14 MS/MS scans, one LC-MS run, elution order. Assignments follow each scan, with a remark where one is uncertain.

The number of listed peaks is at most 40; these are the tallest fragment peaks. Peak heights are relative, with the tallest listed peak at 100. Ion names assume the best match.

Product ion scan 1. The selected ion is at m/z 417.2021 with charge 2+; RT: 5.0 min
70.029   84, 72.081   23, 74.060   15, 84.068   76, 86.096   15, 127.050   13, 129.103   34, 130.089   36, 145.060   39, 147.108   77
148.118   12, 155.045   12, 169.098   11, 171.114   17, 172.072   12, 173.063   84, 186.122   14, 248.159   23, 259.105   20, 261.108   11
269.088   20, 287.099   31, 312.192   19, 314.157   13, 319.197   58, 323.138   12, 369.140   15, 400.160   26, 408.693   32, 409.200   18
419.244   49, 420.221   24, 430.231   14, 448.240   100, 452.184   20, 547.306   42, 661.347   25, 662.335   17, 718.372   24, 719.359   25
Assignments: 72.081: imm. V | 74.060: imm. T | 129.103: y1-H2O | 155.045: b2-NH3 | 172.072: b2 | 248.159: y2 | 259.105: a3 | 269.088: b3-H2O | 287.099: b3 | 319.197: y3 | 369.140: b4-NH3 | 408.693: p-NH3++ | 430.231: y4-H2O | 448.240: y4 | 547.306: y5 | 662.335: y6 | 719.359: y7
Best hit: NGN[Deamidated]VEATK - 0.95
Formula: C33H56N10O15; Intensity explained: 41%

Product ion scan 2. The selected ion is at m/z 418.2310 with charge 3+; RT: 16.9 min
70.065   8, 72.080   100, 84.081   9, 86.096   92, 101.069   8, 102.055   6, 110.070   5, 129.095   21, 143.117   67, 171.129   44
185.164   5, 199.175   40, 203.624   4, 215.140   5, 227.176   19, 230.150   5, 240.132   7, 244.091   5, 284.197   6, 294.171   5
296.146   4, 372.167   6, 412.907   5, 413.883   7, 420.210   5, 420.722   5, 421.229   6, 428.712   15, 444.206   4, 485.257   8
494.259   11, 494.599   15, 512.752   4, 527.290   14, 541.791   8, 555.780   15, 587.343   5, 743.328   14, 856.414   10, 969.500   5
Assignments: 72.080: imm. V | 84.081: imm. K-NH3 | 86.096: imm. L/I | 102.055: imm. E | 110.070: imm. H | 143.117: a2 | 227.176: int(IL) | 284.197: b3 | 372.167: y7++ | 428.712: y8++ | 485.257: y9++ | 541.791: y10++ | 743.328: y7 | 856.414: y8 | 969.500: y9
Best hit: AVILLGSEHEGK - 0.25

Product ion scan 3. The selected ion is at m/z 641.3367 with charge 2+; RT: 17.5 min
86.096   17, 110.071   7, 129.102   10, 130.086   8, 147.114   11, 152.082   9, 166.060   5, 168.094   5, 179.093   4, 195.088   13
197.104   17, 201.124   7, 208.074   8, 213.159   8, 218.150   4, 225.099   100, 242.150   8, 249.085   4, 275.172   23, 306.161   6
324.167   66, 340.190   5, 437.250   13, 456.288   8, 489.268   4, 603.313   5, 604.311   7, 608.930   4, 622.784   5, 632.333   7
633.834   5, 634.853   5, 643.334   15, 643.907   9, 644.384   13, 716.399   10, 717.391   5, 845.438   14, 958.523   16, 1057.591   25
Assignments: 86.096: imm. L/I | 110.071: imm. H | 129.102: y1-H2O | 130.086: y1-NH3 | 147.114: y1 | 197.104: a2 | 201.124: y2-NH3 | 213.159: int(VI) | 218.150: y2 | 225.099: b2 | 275.172: y3 | 306.161: b3-H2O | 324.167: b3 | 340.190: b6++ | 437.250: b4 | 489.268: y5 | 603.313: y6 | 716.399: y7 | 845.438: y8 | 958.523: y9 | 1057.591: y10
Best hit: SHVIELNVDGAK - 0.99
Formula: C55H92N16O19; Intensity explained: 73%; Cleavage: one end was not made by the enzyme

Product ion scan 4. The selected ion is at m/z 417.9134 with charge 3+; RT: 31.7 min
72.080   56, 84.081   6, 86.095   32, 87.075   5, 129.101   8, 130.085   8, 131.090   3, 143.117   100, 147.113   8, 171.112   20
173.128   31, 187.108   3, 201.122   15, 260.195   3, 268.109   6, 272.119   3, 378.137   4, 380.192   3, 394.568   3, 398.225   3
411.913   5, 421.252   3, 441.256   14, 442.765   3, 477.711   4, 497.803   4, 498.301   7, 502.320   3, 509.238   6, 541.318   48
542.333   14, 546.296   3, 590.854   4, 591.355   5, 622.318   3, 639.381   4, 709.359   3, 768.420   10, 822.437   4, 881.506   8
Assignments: 72.080: imm. V | 84.081: imm. K-NH3 | 86.095: imm. L/I | 129.101: y1-H2O | 130.085: y1-NH3 | 143.117: a2 | 147.113: y1 | 171.112: b2 | 173.128: int(SL-CO) | 187.108: int(VS) | 201.122: int(SL) | 260.195: y2 | 380.192: int(IEH) | 411.913: p-H2O+++ | 441.256: y7++ | 497.803: y8++ | 502.320: y4 | 509.238: int(IEHE) | 541.318: y9++ | 590.854: y10++ | 591.355: y10++ 13C | 639.381: y5 | 768.420: y6 | 881.506: y7
Best hit: AVSLIEHELIK - 0.99
Formula: C57H98N14O17; Intensity explained: 85%; Cleavage: one end was not made by the enzyme

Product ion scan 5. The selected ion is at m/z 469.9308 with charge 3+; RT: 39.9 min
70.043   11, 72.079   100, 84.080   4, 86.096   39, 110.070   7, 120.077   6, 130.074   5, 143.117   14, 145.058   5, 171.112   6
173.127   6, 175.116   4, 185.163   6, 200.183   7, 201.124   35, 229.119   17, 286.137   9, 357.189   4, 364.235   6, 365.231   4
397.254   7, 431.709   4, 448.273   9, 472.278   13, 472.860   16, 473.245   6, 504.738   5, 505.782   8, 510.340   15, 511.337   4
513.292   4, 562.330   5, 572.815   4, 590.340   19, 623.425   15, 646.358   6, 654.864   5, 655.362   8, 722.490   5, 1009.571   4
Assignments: 72.079: imm. V | 84.080: imm. K-NH3 | 86.096: imm. L/I | 110.070: imm. H | 143.117: int(GL-CO) | 171.112: int(GL) | 201.124: a2 | 229.119: b2 | 286.137: b3 | 364.235: int(ILH) | 397.254: y3 | 510.340: y4 | 590.340: y11++ | 623.425: y5 | 646.358: y12-NH3++ | 654.864: y12++ | 722.490: y6 | 1009.571: y9
Best hit: VEGLDN[Deamidated]GVILHLK - 0.95
Formula: C63H106N16O20; Intensity explained: 68%

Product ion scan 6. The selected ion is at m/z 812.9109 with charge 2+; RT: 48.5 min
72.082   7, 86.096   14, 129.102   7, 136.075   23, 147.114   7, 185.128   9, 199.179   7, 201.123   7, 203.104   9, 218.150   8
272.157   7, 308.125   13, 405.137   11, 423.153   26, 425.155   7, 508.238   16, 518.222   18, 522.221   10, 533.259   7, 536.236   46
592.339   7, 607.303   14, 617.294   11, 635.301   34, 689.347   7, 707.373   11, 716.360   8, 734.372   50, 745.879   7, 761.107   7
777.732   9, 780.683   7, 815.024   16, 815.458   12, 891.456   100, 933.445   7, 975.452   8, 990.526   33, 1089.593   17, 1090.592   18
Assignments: 72.082: imm. V | 86.096: imm. L/I | 129.102: y1-H2O | 136.075: imm. Y | 147.114: y1 | 185.128: int(LA) | 201.123: y2-NH3 | 218.150: y2 | 308.125: b3 | 405.137: b4-H2O | 423.153: b4 | 508.238: a5 | 518.222: b5-H2O | 536.236: b5 | 617.294: b6-H2O | 635.301: b6 | 707.373: y6 | 716.360: b7-H2O | 734.372: b7 | 891.456: y8 | 990.526: y9 | 1089.593: y10 | 1090.592: y10 13C
Best hit: SGYDIVVPSN[Deamidated]NFLAK - 0.85; alternatively SGYDIVVPSNN[Deamidated]FLAK - 0.10
These differ only in where the modification sits.
Formula: C74H113N17O24; Intensity explained: 77%

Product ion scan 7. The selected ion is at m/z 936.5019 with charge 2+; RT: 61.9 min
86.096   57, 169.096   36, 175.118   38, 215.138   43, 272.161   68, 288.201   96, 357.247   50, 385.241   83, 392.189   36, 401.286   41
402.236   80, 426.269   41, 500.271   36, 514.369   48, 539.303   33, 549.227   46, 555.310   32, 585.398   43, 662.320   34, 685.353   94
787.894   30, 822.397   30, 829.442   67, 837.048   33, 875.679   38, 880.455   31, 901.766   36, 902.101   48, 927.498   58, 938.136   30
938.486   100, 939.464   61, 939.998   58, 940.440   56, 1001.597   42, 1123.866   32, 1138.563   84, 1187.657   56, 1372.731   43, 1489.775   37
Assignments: 86.096: imm. L/I | 175.118: y1 | 215.138: b2 | 272.161: b3 | 288.201: y2 | 357.247: a4 | 385.241: b4 | 401.286: y3 | 500.271: b5 | 514.369: y4 | 585.398: y5 | 685.353: b7 | 829.442: y16++ | 927.498: p-H2O++ | 940.440: b10-H2O | 1001.597: y9 | 1187.657: y11 | 1372.731: y13
Best hit: ITGLN[Deamidated]GQGESSELALLLR - 0.99
Formula: C80H138N22O29; Intensity explained: 51%

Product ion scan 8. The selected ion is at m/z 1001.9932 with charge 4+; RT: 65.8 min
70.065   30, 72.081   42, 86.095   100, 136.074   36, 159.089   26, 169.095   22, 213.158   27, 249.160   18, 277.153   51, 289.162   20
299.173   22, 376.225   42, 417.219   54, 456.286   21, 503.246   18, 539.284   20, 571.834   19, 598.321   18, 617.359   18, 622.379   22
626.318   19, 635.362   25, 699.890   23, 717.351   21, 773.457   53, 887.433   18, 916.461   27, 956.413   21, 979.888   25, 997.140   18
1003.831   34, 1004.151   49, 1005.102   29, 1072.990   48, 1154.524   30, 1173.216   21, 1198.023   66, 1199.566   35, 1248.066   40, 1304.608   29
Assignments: 70.065: imm. P | 72.081: imm. V | 86.095: imm. L/I | 136.074: imm. Y | 159.089: imm. W | 213.158: int(LV) | 249.160: a2 | 277.153: b2 | 289.162: y2 | 299.173: int(LQG) | 376.225: b3 | 417.219: y3 | 539.284: int(PAQLE) | 617.359: b5 | 773.457: b7 | 1072.990: y19++ | 1154.524: y20++ | 1198.023: y21++
Best hit: YLVLQGVSPAQLELVSYGEERPVATGN[Deamidated]DEQSWAQNR - 0.55; alternatively YLVLQGVSPAQLELVSYGEERPVATGNDEQ[Deamidated]SWAQNR - 0.15
These differ only in where the modification sits.

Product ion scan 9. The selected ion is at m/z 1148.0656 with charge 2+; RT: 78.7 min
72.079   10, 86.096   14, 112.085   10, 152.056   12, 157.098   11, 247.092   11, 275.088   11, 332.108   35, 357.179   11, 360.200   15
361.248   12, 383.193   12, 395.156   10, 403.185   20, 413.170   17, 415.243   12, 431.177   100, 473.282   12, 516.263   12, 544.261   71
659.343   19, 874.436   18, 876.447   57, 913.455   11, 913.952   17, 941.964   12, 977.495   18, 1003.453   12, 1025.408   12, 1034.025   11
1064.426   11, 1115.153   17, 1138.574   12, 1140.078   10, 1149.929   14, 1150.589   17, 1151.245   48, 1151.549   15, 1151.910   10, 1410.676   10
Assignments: 72.079: imm. V | 86.096: imm. L/I | 360.200: y3 | 473.282: y4 | 659.343: y6 | 874.436: y8 | 913.455: y16++ | 913.952: y16++ 13C | 941.964: y17++ | 977.495: y18++ | 1034.025: y19++
Best hit: VEIAGPGFLN[Deamidated]FFQNTDALANR - 0.30; alternatively VEIAGPGFLNFFQ[Deamidated]NTDALANR - 0.05
These differ only in where the modification sits.

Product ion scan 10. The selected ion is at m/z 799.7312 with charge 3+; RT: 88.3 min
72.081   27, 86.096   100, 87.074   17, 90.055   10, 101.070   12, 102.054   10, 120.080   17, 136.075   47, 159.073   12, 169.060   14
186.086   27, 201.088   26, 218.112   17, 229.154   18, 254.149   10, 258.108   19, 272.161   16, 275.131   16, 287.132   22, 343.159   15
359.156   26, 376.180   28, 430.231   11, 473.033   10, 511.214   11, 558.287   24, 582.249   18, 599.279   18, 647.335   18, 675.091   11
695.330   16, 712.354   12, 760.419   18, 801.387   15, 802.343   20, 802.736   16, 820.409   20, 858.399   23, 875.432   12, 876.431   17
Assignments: 72.081: imm. V | 86.096: imm. L/I | 101.070: imm. Q | 102.054: imm. E | 120.080: imm. F | 136.075: imm. Y
Best hit: TTMTQNNNFTTGRIYEHVLR with an M+1 precursor - 0.45

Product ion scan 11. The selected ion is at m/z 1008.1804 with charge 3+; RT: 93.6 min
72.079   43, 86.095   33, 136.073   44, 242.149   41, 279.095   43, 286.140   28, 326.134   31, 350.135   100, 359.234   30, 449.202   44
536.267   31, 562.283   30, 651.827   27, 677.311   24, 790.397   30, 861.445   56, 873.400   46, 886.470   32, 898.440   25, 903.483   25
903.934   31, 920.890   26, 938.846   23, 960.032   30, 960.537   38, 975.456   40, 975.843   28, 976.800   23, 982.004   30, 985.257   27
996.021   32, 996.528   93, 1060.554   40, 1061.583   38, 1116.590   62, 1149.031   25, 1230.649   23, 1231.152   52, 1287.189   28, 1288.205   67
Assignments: 72.079: imm. V | 86.095: imm. L/I | 136.073: imm. Y | 279.095: b2 | 286.140: int(DAV) | 350.135: b3 | 449.202: b4 | 562.283: b5 | 677.311: b6 | 790.397: b7 | 903.483: b8 | 996.021: y17++ | 996.528: y17++ 13C | 1116.590: y19++ | 1230.649: y21++ | 1231.152: y21++ 13C | 1287.189: y22++
Best hit: YDAVLDILQPVLDVQRPDGSFYLWAK with an M+1 precursor - 0.85
Formula: C142H213N33O40; Intensity explained: 48%

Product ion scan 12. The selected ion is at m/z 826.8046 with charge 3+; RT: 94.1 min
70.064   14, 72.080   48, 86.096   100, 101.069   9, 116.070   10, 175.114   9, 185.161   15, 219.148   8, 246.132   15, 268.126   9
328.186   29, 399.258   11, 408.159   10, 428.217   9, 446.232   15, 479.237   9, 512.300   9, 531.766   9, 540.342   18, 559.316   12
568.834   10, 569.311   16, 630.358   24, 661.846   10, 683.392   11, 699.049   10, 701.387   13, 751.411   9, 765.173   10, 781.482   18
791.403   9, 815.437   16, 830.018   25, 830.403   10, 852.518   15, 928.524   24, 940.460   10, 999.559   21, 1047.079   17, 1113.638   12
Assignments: 72.080: imm. V | 86.096: imm. L/I | 328.186: b3 | 446.232: y4 | 540.342: b5 | 559.316: y5 | 630.358: y6 | 683.392: y7-H2O | 701.387: y7 | 781.482: b8 | 815.437: y8 | 852.518: b9 | 928.524: y9 | 999.559: y10
Best hit: VLDVIGAIAGQTNLLALNAAIEAAR with an M+1 precursor - 0.90
Formula: C109H189N31O34; Intensity explained: 55%

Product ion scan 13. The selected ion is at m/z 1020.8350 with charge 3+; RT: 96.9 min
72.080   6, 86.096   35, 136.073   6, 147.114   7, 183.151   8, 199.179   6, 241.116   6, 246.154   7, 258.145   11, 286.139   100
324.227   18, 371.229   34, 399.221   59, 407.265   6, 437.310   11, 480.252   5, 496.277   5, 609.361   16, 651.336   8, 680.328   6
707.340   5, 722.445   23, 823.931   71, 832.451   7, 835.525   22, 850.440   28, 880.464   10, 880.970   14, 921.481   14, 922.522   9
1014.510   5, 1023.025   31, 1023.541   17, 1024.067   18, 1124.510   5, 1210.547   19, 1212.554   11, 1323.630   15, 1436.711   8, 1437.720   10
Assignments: 72.080: imm. V | 86.096: imm. L/I | 136.073: imm. Y | 246.154: y2 | 258.145: b3 | 480.252: y4 | 680.328: y6 | 832.451: b8 | 850.440: y8 | 921.481: y9 | 1437.720: y28++
Best hit: VSAAYNLIVDSVAEYTADSAVAGLEAAYAR - 0.85
Formula: C135H210N34O47; Intensity explained: 19%

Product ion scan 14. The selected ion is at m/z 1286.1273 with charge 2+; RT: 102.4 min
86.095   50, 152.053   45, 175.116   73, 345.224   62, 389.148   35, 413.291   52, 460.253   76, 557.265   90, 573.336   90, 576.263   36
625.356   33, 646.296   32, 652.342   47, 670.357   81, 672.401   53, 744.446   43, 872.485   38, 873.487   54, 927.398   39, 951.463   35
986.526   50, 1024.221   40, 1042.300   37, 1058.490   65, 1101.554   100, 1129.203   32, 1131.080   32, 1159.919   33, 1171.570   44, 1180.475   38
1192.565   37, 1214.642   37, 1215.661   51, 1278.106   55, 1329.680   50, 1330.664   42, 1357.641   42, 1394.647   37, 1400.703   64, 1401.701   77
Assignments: 86.095: imm. L/I | 175.116: y1 | 345.224: y3 | 389.148: int(IC[Carbamidomethyl]D) | 460.253: y4 | 557.265: b5 | 573.336: y5 | 652.342: b6-H2O | 670.357: b6 | 672.401: y6 | 872.485: y8 | 927.398: b8-H2O | 951.463: y17++ | 986.526: y9 | 1058.490: b9 | 1101.554: y10 | 1171.570: b10 | 1214.642: y11 | 1329.680: y12 | 1357.641: b12 | 1400.703: y13 | 1401.701: y13 13C
Best hit: ELAGWIC[Carbamidomethyl]DILADLN[Deamidated]NEAVIDAVR - 0.85; alternatively ELAGWIC[Carbamidomethyl]DILADLNN[Deamidated]EAVIDAVR - 0.10
These differ only in where the modification sits.
Formula: C112H179N29O38S; Intensity explained: 64%

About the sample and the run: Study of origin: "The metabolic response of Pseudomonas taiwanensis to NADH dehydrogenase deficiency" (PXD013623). The sample comes from Pseudomonas taiwanensis. Sample conditions: strain: VLB120; material: cells. The protease here was trypsin. Spectra were acquired on 6550 iFunnel Q-TOF LC/MS.